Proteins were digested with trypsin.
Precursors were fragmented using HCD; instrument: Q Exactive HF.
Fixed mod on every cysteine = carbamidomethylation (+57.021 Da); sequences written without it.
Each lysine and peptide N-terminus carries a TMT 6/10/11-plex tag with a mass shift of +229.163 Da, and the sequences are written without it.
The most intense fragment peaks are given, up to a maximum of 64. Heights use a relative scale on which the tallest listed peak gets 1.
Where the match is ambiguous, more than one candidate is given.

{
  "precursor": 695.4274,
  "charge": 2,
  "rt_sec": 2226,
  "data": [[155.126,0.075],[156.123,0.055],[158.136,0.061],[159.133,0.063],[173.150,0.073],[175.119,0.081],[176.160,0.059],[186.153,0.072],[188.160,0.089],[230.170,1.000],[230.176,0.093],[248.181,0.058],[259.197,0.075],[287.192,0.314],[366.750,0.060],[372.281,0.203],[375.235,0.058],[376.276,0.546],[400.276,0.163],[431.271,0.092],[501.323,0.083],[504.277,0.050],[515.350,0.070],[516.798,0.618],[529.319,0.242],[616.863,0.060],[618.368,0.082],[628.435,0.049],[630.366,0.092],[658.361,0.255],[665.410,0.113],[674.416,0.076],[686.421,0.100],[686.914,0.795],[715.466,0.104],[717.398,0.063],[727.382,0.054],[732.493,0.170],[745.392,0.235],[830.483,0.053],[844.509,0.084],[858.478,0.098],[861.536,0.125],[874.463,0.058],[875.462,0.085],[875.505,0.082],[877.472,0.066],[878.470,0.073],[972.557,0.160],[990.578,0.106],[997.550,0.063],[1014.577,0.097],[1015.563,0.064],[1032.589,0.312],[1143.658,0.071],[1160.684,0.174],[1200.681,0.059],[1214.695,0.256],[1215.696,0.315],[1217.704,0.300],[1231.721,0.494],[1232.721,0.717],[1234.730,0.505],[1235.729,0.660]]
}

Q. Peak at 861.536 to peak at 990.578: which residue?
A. The gap comes to 129.042. The residue that fits is glutamate (E), residue mass 129.043.

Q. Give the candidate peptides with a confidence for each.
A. GIEESLRK [0.99]

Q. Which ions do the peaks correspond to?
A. y1 (376.276), y4 (732.493), y4^2+ (366.750), y5 (861.536), y5^2+ (431.271), y6 (990.578), b1 (287.192), b2 (400.276), b3 (529.319), b4 (658.361), b5 (745.392), b6 (858.478), b7 (1014.577), y2-NH3 (515.350), y3-NH3 (628.435), y4-NH3 (715.466), y5-NH3 (844.509), b5-H2O (727.382), b7-NH3 (997.550), a1 (259.197), a2 (372.281), a3 (501.323), a4 (630.366), a5 (717.398), a6 (830.483), precursor-H2O^2+ (686.421), precursor-NH3^2+ (686.914), whole tag (230.170)

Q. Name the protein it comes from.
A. Hydroxyacyl-coenzyme A dehydrogenase, mitochondrial (HADH, Q16836), residues 69 to 76.